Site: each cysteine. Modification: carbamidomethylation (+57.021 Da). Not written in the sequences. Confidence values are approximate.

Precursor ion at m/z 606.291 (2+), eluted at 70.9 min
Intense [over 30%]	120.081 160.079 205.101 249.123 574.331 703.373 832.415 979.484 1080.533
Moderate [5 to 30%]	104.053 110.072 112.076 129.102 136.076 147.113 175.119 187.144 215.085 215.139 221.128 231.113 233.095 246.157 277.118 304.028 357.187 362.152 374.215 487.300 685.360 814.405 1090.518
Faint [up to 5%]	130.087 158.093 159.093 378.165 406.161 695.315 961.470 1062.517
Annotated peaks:
- y(1), 175.12
- y(2), 246.16
- y(3), 374.22
- y(4), 487.30
- y(5), 574.33
- y(6), 703.37
- y(7), 832.42
- y(8), 979.48
- y(9), 1080.53
- b(2), 233.10
- y(1)-NH3, 158.09
- y(3)-NH3, 357.19
- y(6)-H2O, 685.36
- y(7)-H2O, 814.41
- y(8)-H2O, 961.47
- y(9)-H2O, 1062.52
- b(2)-H2O, 215.09
- b(3)-H2O, 362.15
- a(2), 205.10
- int. TF-CO, 221.13
- int. TF-H2O, 231.11
- int. TF, 249.12
- int. FE, 277.12
- int. TFE, 378.17
- int. FEE, 406.16
- immonium M, 104.05
- immonium F, 120.08
Peptide candidates: {"MTFEESLQAR": "secure, 99%"}
Modifications: none
Monoisotopic mass: 1210.5652 Da
Source protein: Nitroreducatase family protein (HCBAA847_0825, A0AAI8MM00)
Precursor neutral mass: 1210.567 Da
Order taken from the database: none

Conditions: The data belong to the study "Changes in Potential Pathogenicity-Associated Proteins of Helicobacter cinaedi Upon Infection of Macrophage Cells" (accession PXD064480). Taxon: Helicobacter cinaedi CCUG 18818 = ATCC BAA-847. The sample: strain: ATCC BAA-847. The enzyme used for digestion was trypsin. Mass spectrometer: Q Exactive HF.